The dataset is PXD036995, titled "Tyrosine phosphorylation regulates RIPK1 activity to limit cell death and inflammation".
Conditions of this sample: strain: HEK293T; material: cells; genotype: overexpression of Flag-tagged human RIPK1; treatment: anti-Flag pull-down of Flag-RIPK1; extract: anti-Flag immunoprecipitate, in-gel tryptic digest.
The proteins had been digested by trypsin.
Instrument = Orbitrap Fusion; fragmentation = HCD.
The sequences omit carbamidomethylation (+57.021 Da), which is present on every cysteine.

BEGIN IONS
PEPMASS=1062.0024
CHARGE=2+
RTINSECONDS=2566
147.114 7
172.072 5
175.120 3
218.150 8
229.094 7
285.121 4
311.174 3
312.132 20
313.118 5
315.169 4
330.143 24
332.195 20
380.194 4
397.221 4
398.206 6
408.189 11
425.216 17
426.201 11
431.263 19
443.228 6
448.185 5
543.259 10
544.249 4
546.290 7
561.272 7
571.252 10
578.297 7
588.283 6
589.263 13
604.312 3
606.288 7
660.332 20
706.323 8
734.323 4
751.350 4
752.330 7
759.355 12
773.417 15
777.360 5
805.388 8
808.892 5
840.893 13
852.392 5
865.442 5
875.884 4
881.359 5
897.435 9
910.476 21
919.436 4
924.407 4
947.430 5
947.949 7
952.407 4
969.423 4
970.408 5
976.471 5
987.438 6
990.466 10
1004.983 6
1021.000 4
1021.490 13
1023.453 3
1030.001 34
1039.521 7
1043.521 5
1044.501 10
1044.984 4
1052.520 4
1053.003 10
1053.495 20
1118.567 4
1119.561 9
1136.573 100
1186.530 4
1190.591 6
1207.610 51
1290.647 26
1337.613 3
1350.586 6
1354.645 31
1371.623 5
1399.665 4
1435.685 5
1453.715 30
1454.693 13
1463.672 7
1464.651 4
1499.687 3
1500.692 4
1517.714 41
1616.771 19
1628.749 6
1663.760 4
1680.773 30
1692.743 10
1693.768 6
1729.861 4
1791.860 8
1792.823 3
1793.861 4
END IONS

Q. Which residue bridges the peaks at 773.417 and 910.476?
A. Here the gap is 137.059, a match for histidine (H) with its residue mass of 137.059.

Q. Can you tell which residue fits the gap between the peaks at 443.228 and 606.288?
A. That is a gap of 163.060, so it matches tyrosine (Y) (residue mass 163.063).

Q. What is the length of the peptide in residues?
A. It has 19 residues.

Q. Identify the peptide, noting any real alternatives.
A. NGGTLYYM[+15.9949]APEHLNDVNAK
Posterior probability: 99%

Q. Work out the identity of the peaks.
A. 147.114 y1; 172.072 b2; 218.150 y2; 229.094 b3; 312.132 b4-H2O; 313.118 b4-NH3; 315.169 y3-NH3; 330.143 b4; 332.195 y3; 380.194 EHL internal; 425.216 b5-H2O; 426.201 b5-NH3; 431.263 y4; 443.228 b5; 546.290 y5; 578.297 a6; 588.283 b6-H2O; 589.263 b6-NH3; 604.312 y11^2; 606.288 b6; 660.332 y6; 706.323 PEHLND internal; 751.350 b7-H2O; 752.330 b7-NH3; 759.355 y13^2; 773.417 y7; 808.892 y14-CH4SO^2; 840.893 y14^2; 852.392 b8-CH4SO; 897.435 y15^2; 910.476 y8; 947.949 y16^2; 969.423 b9-H2O; 970.408 b9-NH3; 976.471 y17^2; 987.438 b9; 1004.983 y18^2; 1030.001 prec-CH4SO^2; 1039.521 y9; 1053.003 prec-H2O^2; 1053.495 prec-NH3^2; 1118.567 y10-H2O; 1119.561 y10-NH3; 1136.573 y10; 1190.591 y11-NH3; 1207.610 y11; 1290.647 y12-CH4SO; 1337.613 y12-NH3; 1350.586 b12; 1354.645 y12; 1399.665 b13-CH4SO; 1453.715 y13-CH4SO; 1463.672 b13; 1499.687 y13-H2O; 1500.692 y13-NH3; 1517.714 y13; 1616.771 y14-CH4SO; 1628.749 b15-CH4SO; 1663.760 y14-NH3; 1680.773 y14; 1692.743 b15; 1729.861 y15-CH4SO; 1793.861 y15